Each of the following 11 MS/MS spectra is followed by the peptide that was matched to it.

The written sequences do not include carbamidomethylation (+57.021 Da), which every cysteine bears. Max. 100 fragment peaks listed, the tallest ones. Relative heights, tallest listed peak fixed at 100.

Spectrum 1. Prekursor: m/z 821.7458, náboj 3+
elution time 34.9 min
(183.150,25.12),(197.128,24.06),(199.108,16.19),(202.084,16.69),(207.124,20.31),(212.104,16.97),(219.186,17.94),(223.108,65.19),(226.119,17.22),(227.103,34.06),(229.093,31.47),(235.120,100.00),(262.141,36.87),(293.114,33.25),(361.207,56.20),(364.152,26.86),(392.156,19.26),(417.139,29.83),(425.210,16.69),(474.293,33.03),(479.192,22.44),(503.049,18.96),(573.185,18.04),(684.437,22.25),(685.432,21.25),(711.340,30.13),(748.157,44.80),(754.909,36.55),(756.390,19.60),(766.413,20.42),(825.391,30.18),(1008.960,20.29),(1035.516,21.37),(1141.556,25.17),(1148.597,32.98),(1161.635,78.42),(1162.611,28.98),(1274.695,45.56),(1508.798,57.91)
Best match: YSNNYEAIPHISEFNPLIVDK
Est. probability: 90%
Modified residues: none; Error: +1.5 ppm
Annotation:
- y2, 262.141
- y3, 361.207
- y4, 474.293
- y6, 684.437
- y10, 1161.635
- y11, 1274.695
- y13, 1508.798
- y13²⁺, 754.909
- b4, 479.192
- y20-H2O²⁺, 1141.556
- a2, 223.108
- internal YEA, 364.152
- internal NNY, 392.156

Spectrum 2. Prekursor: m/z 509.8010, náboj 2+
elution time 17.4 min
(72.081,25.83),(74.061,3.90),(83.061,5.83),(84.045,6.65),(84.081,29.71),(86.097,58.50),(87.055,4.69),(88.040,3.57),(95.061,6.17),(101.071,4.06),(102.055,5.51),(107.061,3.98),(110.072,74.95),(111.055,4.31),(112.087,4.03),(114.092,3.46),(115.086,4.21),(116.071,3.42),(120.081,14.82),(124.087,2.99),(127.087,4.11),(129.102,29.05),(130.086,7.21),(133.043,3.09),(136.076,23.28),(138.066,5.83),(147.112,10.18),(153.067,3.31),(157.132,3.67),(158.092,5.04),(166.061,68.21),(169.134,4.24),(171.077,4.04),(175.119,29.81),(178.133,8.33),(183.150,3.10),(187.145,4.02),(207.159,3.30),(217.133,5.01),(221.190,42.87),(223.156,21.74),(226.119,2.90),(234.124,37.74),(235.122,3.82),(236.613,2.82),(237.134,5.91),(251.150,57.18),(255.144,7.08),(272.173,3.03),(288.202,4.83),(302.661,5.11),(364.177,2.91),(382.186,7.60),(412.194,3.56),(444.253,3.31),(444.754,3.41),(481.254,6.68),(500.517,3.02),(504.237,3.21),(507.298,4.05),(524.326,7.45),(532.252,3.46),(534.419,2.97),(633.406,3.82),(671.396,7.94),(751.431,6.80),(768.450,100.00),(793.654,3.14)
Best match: IHPFHVLR
Est. probability: 98%
Modified residues: none; Error: +0.2 ppm
Annotation:
- y1, 175.119
- y2, 288.202
- y4, 524.326
- y5, 671.396
- y6, 768.450
- b2, 251.150
- y1-NH3, 158.092
- y4-NH3, 507.298
- a2, 223.156
- internal HV, 237.134
- internal HPF, 382.186
- internal PFHV, 481.254
- imm(V), 72.081
- imm(L/I), 86.097
- imm(H), 110.072
- imm(R-NH3), 112.087
- imm(F), 120.081

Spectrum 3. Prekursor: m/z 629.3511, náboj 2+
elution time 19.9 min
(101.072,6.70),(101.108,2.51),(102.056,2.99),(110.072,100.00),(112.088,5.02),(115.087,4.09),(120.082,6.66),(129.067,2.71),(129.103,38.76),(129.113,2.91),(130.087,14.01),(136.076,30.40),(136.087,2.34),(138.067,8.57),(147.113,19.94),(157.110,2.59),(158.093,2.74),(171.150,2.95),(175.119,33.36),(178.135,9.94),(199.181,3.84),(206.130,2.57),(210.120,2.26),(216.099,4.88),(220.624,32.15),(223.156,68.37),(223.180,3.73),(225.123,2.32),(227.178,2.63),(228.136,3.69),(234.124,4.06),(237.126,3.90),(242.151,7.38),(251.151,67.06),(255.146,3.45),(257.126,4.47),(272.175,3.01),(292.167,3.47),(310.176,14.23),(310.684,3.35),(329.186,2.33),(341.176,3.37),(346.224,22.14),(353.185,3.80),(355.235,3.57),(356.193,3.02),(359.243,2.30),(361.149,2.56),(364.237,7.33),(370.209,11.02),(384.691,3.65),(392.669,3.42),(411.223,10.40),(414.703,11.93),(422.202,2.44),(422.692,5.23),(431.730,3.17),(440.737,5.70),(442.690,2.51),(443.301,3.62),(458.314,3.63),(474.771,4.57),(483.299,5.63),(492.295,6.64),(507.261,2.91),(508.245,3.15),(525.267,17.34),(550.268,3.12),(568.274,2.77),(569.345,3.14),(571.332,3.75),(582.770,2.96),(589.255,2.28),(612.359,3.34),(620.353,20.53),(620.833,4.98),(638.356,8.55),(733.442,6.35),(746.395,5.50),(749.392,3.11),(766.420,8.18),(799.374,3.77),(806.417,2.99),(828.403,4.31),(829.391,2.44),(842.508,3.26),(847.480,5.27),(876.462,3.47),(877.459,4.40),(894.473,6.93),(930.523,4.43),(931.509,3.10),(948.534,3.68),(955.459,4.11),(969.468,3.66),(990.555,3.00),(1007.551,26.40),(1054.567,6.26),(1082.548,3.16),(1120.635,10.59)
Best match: HLLQQINTYK
Est. probability: 99%
Modified residues: none; Error: -0.1 ppm
Annotation:
- y1, 147.113
- y2, 310.176
- y3, 411.223
- y4, 525.267
- y5, 638.356
- y6, 766.420
- y7, 894.473
- y8, 1007.551
- y9, 1120.635
- b2, 251.151
- b3, 364.237
- b4, 492.295
- b5, 620.353
- b5²⁺, 310.684
- b6, 733.442
- b7, 847.480
- b8, 948.534
- b8²⁺, 474.771
- y1-H2O, 129.103
- y1-NH3, 130.087
- y2-H2O, 292.167
- y4-H2O, 507.261
- y4-NH3, 508.245
- y6-NH3, 749.392
- y7-H2O, 876.462
- b3-H2O, 346.224
- b8-H2O, 930.523
- b8-NH3, 931.509
- a2, 223.156
- precursor-NH3²⁺, 620.833
- internal LL-CO, 199.181
- internal NT, 216.099
- internal LL, 227.178
- internal IN, 228.136
- internal LQ, 242.151
- internal QQ, 257.126
- internal INT, 329.186
- internal LLQ, 355.235
- internal QIN, 356.193
- internal LQQ, 370.209
- imm(Q), 101.072
- imm(K), 101.108
- imm(H), 110.072
- imm(Y), 136.076

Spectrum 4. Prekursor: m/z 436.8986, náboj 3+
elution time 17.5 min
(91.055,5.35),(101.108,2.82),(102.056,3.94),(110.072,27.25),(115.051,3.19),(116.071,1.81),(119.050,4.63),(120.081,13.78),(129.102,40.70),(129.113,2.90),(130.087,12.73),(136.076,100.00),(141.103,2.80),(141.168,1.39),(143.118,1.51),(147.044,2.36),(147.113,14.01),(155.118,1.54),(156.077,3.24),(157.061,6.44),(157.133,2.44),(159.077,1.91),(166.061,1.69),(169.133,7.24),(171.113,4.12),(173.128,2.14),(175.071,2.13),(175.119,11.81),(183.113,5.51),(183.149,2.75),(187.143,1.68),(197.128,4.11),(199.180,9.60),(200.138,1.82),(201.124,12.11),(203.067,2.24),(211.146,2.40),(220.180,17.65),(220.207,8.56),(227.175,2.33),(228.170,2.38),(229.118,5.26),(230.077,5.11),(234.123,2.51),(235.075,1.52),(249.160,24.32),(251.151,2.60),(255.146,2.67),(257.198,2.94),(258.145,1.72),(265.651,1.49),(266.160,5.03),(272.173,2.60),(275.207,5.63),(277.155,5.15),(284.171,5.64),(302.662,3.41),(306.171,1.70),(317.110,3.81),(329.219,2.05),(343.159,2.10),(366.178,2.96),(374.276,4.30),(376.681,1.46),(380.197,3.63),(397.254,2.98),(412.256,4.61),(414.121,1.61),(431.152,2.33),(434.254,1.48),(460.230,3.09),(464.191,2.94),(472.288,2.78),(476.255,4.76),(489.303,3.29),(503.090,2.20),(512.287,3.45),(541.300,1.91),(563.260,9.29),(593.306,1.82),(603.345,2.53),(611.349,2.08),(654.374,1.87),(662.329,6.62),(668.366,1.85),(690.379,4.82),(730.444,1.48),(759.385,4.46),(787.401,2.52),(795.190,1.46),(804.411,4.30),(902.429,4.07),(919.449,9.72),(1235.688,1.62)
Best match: YLLDNSNDVKK
Est. probability: 99%
Modified residues: none; Error: +1.4 ppm
Annotation:
- y1, 147.113
- y2, 275.207
- y3, 374.276
- y4, 489.303
- y5, 603.345
- y6, 690.379
- y8, 919.449
- y8²⁺, 460.230
- b2, 277.155
- y1-H2O, 129.102
- y1-NH3, 130.087
- y2-H2O, 257.198
- y7-NH3, 787.401
- y8-NH3, 902.429
- a2, 249.160
- internal DNS, 317.110
- internal LDN, 343.159
- internal DNSN, 431.152
- imm(K), 101.108
- imm(Y), 136.076

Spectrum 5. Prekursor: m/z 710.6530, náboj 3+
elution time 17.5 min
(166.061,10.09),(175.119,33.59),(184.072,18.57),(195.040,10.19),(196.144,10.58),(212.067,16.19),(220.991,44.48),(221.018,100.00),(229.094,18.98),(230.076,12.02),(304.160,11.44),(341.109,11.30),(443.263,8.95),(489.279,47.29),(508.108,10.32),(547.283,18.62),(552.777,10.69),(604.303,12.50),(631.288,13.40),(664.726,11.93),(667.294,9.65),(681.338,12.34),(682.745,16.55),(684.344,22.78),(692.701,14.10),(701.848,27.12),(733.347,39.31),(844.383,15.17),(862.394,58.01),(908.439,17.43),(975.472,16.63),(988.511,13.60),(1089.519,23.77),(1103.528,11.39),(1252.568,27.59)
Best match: NNENDYKYNIEEDGKER
Est. probability: 99%
Modified residues: none; Error: +3.5 ppm
Annotation:
- y1, 175.119
- y2, 304.160
- y4, 489.279
- y5, 604.303
- y6, 733.347
- y7, 862.394
- y8, 975.472
- y9, 1089.519
- y10, 1252.568
- b2, 229.094
- y7-H2O, 844.383
- b2-NH3, 212.067
- b3-NH3, 341.109
- internal ND, 230.076

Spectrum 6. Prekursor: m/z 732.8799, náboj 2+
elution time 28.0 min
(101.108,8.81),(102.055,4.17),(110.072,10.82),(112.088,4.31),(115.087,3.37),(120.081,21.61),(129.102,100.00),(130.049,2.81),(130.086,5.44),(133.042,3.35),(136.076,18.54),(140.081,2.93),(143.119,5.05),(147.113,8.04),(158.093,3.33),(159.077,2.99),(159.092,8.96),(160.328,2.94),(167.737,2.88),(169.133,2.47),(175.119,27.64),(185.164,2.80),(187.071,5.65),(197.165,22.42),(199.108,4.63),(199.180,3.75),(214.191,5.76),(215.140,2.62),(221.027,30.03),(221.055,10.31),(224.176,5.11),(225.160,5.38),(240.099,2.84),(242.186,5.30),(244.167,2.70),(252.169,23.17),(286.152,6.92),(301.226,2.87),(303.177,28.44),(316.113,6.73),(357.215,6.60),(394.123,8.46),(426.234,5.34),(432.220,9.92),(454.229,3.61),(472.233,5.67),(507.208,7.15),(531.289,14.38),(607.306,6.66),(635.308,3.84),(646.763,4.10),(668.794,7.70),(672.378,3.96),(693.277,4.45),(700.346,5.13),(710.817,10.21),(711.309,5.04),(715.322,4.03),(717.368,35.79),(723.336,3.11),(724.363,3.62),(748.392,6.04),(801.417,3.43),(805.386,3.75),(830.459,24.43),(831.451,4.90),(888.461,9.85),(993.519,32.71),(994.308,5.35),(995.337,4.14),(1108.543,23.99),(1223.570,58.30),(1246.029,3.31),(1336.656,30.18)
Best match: KIDDYLWVEQR
Est. probability: 99%
Modified residues: none; Error: +3.0 ppm
Annotation:
- y1, 175.119
- y2, 303.177
- y3, 432.220
- y4, 531.289
- y5, 717.368
- y6, 830.459
- y7, 993.519
- y8, 1108.543
- y9, 1223.570
- y10, 1336.656
- b2, 242.186
- b3, 357.215
- b5, 635.308
- b6, 748.392
- y1-NH3, 158.093
- y2-NH3, 286.152
- y5-NH3, 700.346
- b2-H2O, 224.176
- b2-NH3, 225.160
- b4-H2O, 454.229
- a1, 101.108
- a2, 214.191
- a5, 607.306
- precursor-NH3²⁺, 724.363
- internal DDY, 394.123
- internal IDDY, 507.208
- imm(E), 102.055
- imm(R-NH3), 112.088
- imm(Y), 136.076
- imm(W), 159.092

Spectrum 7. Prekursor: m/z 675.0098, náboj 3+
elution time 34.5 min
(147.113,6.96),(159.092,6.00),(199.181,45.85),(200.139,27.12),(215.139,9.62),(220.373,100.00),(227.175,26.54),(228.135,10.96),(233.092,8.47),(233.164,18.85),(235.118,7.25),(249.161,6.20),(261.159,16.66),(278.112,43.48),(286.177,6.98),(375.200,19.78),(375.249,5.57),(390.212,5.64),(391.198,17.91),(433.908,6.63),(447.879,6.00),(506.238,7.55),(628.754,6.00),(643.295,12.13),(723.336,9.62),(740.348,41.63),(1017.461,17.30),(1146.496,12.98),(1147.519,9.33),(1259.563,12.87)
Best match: ILYNLFLEYNPHMNNK
Est. probability: 99%
Modified residues: none; Error: +2.1 ppm
Annotation:
- y1, 147.113
- y2, 261.159
- y3, 375.200
- y4, 506.238
- y5, 643.295
- y6, 740.348
- y8, 1017.461
- y9, 1146.496
- y10, 1259.563
- b2, 227.175
- a2, 199.181
- internal NL-CO, 200.139
- internal NL, 228.135
- internal PH, 235.118
- internal YN, 278.112
- internal LYN, 391.198

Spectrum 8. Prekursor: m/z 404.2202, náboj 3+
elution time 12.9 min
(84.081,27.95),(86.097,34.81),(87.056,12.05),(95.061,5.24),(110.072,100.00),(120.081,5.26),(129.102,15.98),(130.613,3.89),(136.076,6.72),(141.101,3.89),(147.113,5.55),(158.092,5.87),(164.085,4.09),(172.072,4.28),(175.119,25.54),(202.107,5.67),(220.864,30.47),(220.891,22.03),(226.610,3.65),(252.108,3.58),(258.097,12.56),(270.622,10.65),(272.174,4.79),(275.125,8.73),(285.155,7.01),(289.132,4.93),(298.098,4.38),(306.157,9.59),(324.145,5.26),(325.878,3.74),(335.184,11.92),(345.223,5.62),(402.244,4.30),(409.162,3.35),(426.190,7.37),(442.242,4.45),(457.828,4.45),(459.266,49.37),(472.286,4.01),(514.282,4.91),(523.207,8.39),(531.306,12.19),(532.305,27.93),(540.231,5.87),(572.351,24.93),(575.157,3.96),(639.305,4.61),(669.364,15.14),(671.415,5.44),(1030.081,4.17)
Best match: KCHNVIGNIR
Est. probability: 99%
Modified residues: only the fixed ones; Error: -1.1 ppm
Annotation:
- y1, 175.119
- y3, 402.244
- y4, 459.266
- y5, 572.351
- y6, 671.415
- b2, 289.132
- b3, 426.190
- b4, 540.231
- b4²⁺, 270.622
- b5, 639.305
- y1-NH3, 158.092
- y4-NH3, 442.242
- b3-NH3, 409.162
- b4-NH3, 523.207
- internal GN, 172.072
- internal HN, 252.108
- internal IGN, 285.155
- internal CH, 298.098
- imm(K-NH3), 84.081
- imm(L/I), 86.097
- imm(N), 87.056
- imm(H), 110.072

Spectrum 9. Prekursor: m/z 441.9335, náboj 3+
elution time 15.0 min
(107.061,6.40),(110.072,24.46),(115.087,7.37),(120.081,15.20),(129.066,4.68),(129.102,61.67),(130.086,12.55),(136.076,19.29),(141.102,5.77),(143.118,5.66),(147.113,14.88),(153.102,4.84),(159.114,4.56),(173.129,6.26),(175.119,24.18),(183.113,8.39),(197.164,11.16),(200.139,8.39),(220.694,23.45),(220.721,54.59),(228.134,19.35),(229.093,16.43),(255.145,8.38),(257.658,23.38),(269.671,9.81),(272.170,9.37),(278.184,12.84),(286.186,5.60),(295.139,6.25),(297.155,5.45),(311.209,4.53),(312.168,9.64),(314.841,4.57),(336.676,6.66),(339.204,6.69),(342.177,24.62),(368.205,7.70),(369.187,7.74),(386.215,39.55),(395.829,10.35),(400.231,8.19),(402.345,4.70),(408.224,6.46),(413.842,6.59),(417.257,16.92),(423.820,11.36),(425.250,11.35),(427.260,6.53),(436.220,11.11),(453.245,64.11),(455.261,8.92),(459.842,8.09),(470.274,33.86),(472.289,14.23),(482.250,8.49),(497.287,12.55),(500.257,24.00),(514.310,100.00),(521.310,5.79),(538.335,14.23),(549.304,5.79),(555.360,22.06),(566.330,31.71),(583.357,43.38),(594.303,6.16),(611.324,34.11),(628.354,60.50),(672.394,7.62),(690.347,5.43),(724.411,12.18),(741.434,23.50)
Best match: KLNNILNPNRK
Est. probability: 99%
Modified residues: none; Error: +0.3 ppm
Annotation:
- y1, 147.113
- y3, 417.257
- y4, 514.310
- y4²⁺, 257.658
- y5, 628.354
- y6, 741.434
- b4, 470.274
- b5, 583.357
- y1-H2O, 129.102
- y1-NH3, 130.086
- y2-NH3, 286.186
- y3-NH3, 400.231
- y4-NH3, 497.287
- y5-NH3, 611.324
- y6-NH3, 724.411
- b3-NH3, 339.204
- b4-NH3, 453.245
- b5-NH3, 566.330
- a5, 555.360
- internal LN-CO, 200.139
- internal LN, 228.134
- internal NN, 229.093
- internal LNN, 342.177
- internal PNR, 368.205
- internal LNNI, 455.261
- internal NPNR, 482.250

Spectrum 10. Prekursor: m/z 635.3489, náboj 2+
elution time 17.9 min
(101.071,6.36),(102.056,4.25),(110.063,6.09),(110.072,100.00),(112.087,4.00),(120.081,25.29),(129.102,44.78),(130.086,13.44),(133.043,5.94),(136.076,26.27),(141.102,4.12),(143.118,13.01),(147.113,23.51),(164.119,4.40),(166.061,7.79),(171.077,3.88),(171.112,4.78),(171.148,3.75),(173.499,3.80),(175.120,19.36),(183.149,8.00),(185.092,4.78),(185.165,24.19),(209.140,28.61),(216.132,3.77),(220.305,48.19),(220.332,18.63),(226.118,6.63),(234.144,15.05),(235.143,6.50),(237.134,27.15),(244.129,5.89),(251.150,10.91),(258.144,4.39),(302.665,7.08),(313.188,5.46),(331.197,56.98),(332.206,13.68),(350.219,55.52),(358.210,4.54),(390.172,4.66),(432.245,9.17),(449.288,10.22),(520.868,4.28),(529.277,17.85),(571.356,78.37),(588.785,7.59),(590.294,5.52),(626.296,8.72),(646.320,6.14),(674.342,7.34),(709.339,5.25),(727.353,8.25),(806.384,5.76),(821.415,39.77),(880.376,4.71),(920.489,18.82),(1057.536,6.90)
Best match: VIHVFNQTPSK
Est. probability: 99%
Modified residues: none; Error: -3.5 ppm
Annotation:
- y1, 147.113
- y2, 234.144
- y3, 331.197
- y4, 432.245
- y6, 674.342
- y7, 821.415
- y8, 920.489
- y9, 1057.536
- y9²⁺, 529.277
- b3, 350.219
- b4, 449.288
- y1-H2O, 129.102
- y1-NH3, 130.086
- y2-H2O, 216.132
- y3-H2O, 313.188
- b3-H2O, 332.206
- a2, 185.165
- internal PS, 185.092
- internal HV-CO, 209.140
- internal HV, 237.134
- internal IH, 251.150
- imm(Q), 101.071
- imm(H), 110.072
- imm(F), 120.081

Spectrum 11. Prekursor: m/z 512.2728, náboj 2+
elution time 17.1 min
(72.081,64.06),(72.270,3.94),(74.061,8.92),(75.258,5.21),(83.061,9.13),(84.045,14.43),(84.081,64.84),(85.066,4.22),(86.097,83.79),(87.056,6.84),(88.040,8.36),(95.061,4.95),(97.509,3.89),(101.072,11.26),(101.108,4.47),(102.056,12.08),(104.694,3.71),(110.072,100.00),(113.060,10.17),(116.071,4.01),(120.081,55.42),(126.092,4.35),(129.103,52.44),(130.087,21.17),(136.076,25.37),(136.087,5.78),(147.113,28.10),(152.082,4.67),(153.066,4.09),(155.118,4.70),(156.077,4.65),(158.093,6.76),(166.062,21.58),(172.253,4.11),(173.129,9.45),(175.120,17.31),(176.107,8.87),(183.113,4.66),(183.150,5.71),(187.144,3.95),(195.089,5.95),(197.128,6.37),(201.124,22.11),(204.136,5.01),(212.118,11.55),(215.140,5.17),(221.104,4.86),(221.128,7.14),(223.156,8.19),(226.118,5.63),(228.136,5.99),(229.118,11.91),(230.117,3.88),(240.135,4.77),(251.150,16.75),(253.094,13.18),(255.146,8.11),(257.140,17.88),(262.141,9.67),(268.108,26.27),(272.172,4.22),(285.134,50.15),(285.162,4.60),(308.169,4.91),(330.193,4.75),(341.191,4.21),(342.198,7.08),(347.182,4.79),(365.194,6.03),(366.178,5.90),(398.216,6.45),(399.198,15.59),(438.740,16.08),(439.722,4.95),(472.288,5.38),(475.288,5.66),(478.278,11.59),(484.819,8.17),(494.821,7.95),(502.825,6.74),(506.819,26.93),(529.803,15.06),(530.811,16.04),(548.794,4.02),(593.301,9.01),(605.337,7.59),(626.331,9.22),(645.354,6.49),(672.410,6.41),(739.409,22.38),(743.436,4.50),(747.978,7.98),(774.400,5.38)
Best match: FHLNLHDK
Est. probability: 98%
Modified residues: none; Error: +1.3 ppm
Annotation:
- y1, 147.113
- y2, 262.141
- y3, 399.198
- y5, 626.331
- y6, 739.409
- y7²⁺, 438.740
- b2, 285.134
- b3, 398.216
- y1-H2O, 129.103
- y1-NH3, 130.087
- a2, 257.140
- internal HLN, 365.194
- internal LHD, 366.178
- internal HLNL, 478.278
- imm(K-NH3), 84.081
- imm(L/I), 86.097
- imm(N), 87.056
- imm(D), 88.040
- imm(K), 101.108
- imm(H), 110.072
- imm(F), 120.081

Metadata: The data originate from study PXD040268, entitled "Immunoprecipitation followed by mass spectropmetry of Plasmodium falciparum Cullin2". Sample origin: Plasmodium falciparum 3D7. Saponin-isolated parasites lysed in NP-40 buffer, anti-HA immunoprecipitation with protein A/G beads, SDS elution, in-gel stacking, trypsin digestion; LC-MS/MS on Q Exactive HF with HCD fragmentation. Conditions of this sample: material: asexual blood-stage parasites (saponin-isolated); genotype: PfCullin-2-cDDHA knock-in (HA-tagged); treatment: bait PfCullin-2-HA; extract: anti-HA immunoprecipitate. Digested with trypsin. MS instrument: Q Exactive HF | fragmentation: HCD.